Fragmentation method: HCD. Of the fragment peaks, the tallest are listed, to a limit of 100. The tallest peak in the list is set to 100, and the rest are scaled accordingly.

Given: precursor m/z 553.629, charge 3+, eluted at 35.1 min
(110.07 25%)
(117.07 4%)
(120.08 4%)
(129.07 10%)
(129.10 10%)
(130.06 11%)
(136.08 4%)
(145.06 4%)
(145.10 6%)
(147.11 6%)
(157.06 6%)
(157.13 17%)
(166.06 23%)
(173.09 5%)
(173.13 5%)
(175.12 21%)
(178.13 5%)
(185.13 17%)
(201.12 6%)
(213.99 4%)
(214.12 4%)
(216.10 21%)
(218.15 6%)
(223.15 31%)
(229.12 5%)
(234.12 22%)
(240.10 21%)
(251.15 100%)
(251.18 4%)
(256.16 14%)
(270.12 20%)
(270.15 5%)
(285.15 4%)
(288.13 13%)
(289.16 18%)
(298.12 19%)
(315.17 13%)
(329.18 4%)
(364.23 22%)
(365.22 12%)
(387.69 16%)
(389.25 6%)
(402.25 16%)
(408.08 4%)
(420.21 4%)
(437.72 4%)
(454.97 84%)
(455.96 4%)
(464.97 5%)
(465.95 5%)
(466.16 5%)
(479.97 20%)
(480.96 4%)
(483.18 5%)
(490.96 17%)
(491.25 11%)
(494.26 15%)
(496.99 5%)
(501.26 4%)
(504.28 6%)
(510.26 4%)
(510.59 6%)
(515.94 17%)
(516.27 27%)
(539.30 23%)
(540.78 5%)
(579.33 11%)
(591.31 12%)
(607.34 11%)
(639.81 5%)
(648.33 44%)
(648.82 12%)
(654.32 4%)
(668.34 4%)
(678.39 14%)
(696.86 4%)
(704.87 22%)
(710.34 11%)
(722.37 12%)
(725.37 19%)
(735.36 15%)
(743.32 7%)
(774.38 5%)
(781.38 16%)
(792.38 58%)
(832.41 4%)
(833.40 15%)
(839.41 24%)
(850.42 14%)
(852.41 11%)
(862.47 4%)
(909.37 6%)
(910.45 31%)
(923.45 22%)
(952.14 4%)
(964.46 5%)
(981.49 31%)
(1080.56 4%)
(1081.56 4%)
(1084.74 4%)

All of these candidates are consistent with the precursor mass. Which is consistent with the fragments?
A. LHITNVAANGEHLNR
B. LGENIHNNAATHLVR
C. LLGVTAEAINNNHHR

Option A, LHITNVAANGEHLNR. Matched b and y fragment ions: 20 for A, 1 for B and 1 for C.

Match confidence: firm
Marked peaks:
- immonium H, 110.07
- y1, 175.12
- a2, 223.15
- b2, 251.15
- y4^2, 270.15
- internal NVA, 285.15
- y2, 289.16
- internal TNV, 315.17
- internal ITN, 329.18
- b3, 364.23
- y3, 402.25
- y7^2, 420.21
- y9^2, 491.25
- y14^3, 515.94
- y14^3 iso1, 516.27
- y4, 539.30
- y10^2, 540.78
- b5, 579.33
- y12-NH3^2, 639.81
- y12^2, 648.33
- y5, 668.34
- b6, 678.39
- y13^2, 704.87
- y6, 725.37
- y7, 839.41
- y8, 910.45
- y9-NH3, 964.46
- y9, 981.49
- y10, 1080.56
- y10 iso1, 1081.56